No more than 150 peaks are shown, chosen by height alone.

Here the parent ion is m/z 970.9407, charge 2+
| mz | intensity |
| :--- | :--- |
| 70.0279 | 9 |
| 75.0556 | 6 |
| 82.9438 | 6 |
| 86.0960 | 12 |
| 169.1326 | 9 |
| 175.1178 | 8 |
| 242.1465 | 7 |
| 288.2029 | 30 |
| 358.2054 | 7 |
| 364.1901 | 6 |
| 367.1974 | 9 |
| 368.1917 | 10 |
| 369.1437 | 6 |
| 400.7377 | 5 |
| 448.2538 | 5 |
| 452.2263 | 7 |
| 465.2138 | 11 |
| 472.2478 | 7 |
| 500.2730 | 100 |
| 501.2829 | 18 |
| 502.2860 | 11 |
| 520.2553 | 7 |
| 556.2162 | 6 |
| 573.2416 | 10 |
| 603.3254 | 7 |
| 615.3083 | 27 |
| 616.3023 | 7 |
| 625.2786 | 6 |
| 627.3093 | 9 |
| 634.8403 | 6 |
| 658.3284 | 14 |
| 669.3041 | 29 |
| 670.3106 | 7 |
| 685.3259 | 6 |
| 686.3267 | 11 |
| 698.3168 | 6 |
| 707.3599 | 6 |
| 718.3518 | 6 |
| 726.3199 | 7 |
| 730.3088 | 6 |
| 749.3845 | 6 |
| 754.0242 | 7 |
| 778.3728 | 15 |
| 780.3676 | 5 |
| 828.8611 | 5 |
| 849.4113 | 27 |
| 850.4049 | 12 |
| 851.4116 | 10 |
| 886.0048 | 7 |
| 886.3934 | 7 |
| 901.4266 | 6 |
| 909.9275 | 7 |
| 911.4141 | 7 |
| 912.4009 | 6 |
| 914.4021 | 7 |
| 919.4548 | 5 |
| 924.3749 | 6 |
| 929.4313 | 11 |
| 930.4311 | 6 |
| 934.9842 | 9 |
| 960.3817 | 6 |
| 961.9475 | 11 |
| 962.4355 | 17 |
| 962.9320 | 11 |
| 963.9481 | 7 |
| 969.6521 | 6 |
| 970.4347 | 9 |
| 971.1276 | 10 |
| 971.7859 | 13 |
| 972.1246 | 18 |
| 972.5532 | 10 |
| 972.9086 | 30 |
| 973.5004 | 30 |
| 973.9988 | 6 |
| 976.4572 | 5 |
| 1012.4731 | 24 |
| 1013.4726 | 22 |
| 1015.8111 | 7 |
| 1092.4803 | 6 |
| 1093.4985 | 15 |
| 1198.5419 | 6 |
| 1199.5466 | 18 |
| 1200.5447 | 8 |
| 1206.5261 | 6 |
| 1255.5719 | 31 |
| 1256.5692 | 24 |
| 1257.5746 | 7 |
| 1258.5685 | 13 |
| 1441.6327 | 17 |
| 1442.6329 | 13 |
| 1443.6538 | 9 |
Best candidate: IGGGTNWGWYAYDPDLR, high
Modified residues: none; Molecular formula: C90H121N23O26; Theoretical neutral mass: 1939.8853 Da; Mass error: -9.5 ppm; Matched intensity: 50%; Bonds covered: 11 of 16; From protein: Methanol dehydrogenase, large subunit (mxaF, G4SV13); Organism: Methylotuvimicrobium alcaliphilum; Measured neutral mass: 1939.867 Da; Residues the ladder does not order: T5-W7, P14-D15
Matched peaks: 86.10 = Imm-L/I, 175.12 = y1, 288.20 = y2, 368.19 = b5-H2O, 500.27 = y4, 615.31 = y5, 658.33 = a7, 669.30 = b7-NH3, 670.31 = b7-NH3 isotope, 686.33 = b7, 726.32 = b8-NH3, 778.37 = y6, 828.86 = y13^2, 849.41 = y7, 901.43 = a9, 911.41 = b9-H2O, 912.40 = b9-NH3, 914.40 = y16^2, 929.43 = b9, 930.43 = b9 isotope, 961.95 = parent-H2O^2, 962.44 = parent-NH3^2, 962.93 = parent-NH3^2 isotope, 1012.47 = y8, 1013.47 = y8 isotope, 1092.48 = b10, 1198.54 = y9, 1255.57 = y10, 1256.57 = y10 isotope, 1257.57 = y10 2nd isotope, 1441.63 = b13, 1442.63 = b13 isotope

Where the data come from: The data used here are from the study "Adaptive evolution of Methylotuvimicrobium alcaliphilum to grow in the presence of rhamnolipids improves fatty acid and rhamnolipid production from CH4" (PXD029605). The sample material stems from Methylotuvimicrobium alcaliphilum 20Z. The sample: material: cells; medium: Pi medium with methane. Protein cleavage by trypsin. Spectra were acquired on 6550 iFunnel Q-TOF LC/MS.